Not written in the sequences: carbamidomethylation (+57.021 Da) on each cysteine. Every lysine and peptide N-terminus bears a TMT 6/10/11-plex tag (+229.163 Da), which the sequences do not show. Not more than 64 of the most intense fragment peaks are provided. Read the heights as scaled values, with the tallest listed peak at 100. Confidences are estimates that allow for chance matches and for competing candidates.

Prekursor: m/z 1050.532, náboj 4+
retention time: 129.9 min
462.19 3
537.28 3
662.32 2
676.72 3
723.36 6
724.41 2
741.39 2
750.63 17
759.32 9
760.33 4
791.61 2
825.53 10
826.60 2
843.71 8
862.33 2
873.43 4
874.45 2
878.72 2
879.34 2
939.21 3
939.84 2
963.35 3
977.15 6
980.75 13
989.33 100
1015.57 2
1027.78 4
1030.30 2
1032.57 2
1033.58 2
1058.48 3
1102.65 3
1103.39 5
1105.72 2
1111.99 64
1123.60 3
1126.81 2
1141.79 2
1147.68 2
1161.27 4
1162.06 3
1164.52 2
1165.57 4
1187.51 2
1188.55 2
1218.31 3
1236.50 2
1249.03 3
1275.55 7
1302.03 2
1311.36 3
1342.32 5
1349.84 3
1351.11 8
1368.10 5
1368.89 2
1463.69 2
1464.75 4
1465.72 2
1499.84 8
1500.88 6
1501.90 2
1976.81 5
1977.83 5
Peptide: LFATEATSDWLNANNVPATPVAWPSQEGQNPSLSSIR picked at isotope +1 [75%]
Observed mass: 4198.099 Da (M+1 peak)
Peak annotations: [(750.63, "y14^2"), (759.32, "y7"), (760.33, "y7 isotope"), (791.61, "b5"), (825.53, "b13^2"), (843.71, "y15^2"), (862.33, "b6"), (873.43, "y8"), (874.45, "y8 isotope"), (963.35, "b7"), (977.15, "y18^2"), (989.33, "b16^2"), (1027.78, "y19^2"), (1032.57, "b8-H2O"), (1058.48, "y10"), (1102.65, "y21-H2O^2"), (1111.99, "y21^2"), (1123.60, "b19^2"), (1161.27, "y22^2"), (1165.57, "b9"), (1218.31, "y23^2"), (1464.75, "b11"), (1465.72, "b11 isotope"), (1499.84, "y14"), (1500.88, "y14 isotope"), (1976.81, "b16"), (1977.83, "b16 isotope")]

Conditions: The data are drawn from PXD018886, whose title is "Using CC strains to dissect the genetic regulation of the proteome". Sample: Mus musculus. Conditions of this sample: material: liver; strain: Collaborative Cross inbred strains (mixed); mixed: 10 Collaborative Cross mice of both sexes plus pooled reference channel. Digestion of the proteins employed trypsin. The instrument was Orbitrap Fusion Lumos, and the fragmentation method was CID. MS2 resolution: low (0.5 m/z tolerance).